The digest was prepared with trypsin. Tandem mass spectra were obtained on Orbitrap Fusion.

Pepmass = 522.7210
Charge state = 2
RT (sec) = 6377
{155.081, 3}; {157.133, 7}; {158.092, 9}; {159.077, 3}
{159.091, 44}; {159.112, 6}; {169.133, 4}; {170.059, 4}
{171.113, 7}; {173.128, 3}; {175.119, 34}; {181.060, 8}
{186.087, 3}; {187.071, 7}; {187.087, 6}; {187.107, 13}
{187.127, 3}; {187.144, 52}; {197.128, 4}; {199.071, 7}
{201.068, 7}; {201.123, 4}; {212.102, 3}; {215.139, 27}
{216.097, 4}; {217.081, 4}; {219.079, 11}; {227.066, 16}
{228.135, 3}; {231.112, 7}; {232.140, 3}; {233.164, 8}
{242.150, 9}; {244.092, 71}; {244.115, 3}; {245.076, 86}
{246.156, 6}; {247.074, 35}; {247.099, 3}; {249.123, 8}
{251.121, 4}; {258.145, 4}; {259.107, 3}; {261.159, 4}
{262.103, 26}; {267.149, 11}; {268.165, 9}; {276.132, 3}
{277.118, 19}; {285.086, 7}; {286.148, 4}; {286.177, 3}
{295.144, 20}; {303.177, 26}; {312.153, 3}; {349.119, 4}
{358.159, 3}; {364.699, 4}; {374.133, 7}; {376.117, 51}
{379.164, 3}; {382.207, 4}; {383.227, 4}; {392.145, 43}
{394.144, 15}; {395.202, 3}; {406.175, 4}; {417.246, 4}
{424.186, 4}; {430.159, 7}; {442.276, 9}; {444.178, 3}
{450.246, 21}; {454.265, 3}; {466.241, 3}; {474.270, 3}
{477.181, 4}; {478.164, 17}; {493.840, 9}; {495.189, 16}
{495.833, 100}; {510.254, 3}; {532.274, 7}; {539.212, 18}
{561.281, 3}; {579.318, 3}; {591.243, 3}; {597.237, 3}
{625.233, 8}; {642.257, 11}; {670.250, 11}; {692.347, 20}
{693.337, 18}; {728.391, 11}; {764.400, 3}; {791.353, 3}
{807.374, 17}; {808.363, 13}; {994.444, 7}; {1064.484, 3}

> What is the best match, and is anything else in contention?
MDEFFIQD [highly likely]

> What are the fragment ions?
219.079: a2 | 244.092: y2-H2O | 245.076: y2-NH3 | 247.074: b2 | 262.103: y2 | 358.159: y3-NH3 | 374.133: internal DEF-H2O | 376.117: b3 | 392.145: internal DEF | 406.175: internal EFF-H2O | 424.186: internal EFF | 539.212: internal DEFF | 642.257: a5 | 670.250: b5
Apparently also in the isolation window: TLVSVAWDGGQFGAR, 3+, precursor 521.93. Ions: 175.119: y1 | 215.139: b2 | 246.156: y2 | 303.177: y3 | 450.246: y4 | 692.347: y7 | 807.374: y8 | 1064.484: y10